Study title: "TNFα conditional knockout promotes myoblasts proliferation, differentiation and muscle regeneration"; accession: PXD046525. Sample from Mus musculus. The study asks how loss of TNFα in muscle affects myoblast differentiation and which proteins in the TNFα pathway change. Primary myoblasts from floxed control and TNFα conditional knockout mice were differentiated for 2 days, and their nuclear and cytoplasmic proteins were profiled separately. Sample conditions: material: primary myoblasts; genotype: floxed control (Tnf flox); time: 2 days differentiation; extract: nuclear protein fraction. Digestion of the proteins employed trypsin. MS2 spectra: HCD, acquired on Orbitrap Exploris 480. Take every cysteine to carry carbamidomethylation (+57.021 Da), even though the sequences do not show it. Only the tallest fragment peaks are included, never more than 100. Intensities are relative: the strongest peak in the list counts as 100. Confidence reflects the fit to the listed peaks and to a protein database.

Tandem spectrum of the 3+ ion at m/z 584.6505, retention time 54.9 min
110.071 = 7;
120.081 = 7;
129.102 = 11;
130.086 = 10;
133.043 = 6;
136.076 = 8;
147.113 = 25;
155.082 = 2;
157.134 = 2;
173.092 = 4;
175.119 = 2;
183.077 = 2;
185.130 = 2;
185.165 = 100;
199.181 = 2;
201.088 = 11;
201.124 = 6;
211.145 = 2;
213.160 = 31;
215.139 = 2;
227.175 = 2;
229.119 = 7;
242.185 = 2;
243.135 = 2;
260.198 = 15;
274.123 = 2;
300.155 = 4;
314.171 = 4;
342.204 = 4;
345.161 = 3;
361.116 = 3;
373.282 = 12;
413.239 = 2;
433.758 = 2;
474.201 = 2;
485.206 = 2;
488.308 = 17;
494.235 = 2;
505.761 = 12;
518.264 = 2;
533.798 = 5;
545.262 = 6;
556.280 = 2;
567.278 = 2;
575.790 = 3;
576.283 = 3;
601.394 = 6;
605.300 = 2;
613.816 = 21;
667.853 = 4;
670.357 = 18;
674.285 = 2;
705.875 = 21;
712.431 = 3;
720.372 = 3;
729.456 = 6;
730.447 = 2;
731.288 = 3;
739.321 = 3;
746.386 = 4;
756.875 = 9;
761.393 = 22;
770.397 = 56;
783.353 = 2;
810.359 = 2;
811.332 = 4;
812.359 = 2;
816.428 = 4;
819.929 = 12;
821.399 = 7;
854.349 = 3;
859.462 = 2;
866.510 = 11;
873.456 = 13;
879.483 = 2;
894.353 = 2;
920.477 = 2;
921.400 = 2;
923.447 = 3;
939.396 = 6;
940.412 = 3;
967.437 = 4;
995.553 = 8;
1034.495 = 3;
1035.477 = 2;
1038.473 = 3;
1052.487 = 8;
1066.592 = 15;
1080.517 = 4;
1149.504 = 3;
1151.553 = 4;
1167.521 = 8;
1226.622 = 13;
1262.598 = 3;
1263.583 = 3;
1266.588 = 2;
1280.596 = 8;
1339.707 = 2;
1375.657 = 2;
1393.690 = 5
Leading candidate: LVEALCAEHQIN[+0.9840]LIK
Conf.: 99%
Molecular formula: C77H130N20O24S; Precursor mass error: +0.5 ppm; Share of listed intensity explained: 73%; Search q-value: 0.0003; Source protein: Small ribosomal subunit protein eS12 (Rps12, P63323); Protein's organism: Mus musculus; Precursor neutral mass: 1750.930 Da
Ions assigned: a2+ at 185.165; y13++ at 770.397; b2+ at 213.160; y1+ at 147.113; y13-H2O++ at 761.393; y10++ at 613.816; y12++ at 705.875; y11++ at 670.357; y4+ at 488.308; y9+ at 1066.592; y2+ at 260.198; y10+ at 1226.622; y3+ at 373.282; y14++ at 819.929; EA internal at 201.088; y7+ at 866.510; y1-H2O+ at 129.102; y1-NH3+ at 130.086; y8+ at 995.553; imm. H at 110.071; VE internal at 229.119; imm. C(cam) at 133.043; y5+ at 601.394; VE-CO internal at 201.124; y6+ at 729.456; y9++ at 533.798; b3+ at 342.204; VEA internal at 300.155; EA-CO internal at 173.092; b10+ at 1151.553; EAL internal at 314.171; ALC internal at 345.161; b10++ at 576.283; CAE internal at 361.116; y6-NH3+ at 712.431; y10-NH3++ at 605.300; y11+ at 1339.707; LI-CO internal at 199.181; EA-H2O internal at 183.077; AL-CO internal at 157.134; LC internal at 274.123; b4+ at 413.239; LI internal at 227.175; EALC internal at 474.201; y7++ at 433.758; AL internal at 185.130; b10-H2O++ at 567.278; HQIN[+0.9840] internal at 494.235; y2-H2O+ at 242.185